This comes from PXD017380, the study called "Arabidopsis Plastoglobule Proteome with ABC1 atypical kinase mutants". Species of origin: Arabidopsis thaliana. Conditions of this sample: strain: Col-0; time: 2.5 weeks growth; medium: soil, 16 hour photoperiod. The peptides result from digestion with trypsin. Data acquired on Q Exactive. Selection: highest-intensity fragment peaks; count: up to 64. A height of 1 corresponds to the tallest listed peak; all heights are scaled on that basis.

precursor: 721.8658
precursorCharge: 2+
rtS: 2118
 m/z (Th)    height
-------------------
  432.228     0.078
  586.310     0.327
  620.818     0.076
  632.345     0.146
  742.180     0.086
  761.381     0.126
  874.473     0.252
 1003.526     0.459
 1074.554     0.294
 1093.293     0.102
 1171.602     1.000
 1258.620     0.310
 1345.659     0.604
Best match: PSSPAELEALM[+15.9949]GPK (45%); or PSSPAELESLMGPK (40%)
Measured neutral mass: 1441.717 Da
What each peak is, assuming the first: 586.310: y_11++, 620.818: y_12-H2O++, 632.345: y_6+, 761.381: y_7+, 874.473: y_8+, 1003.526: y_9+, 1074.554: y_10+, 1171.602: y_11+, 1258.620: y_12+, 1345.659: y_13+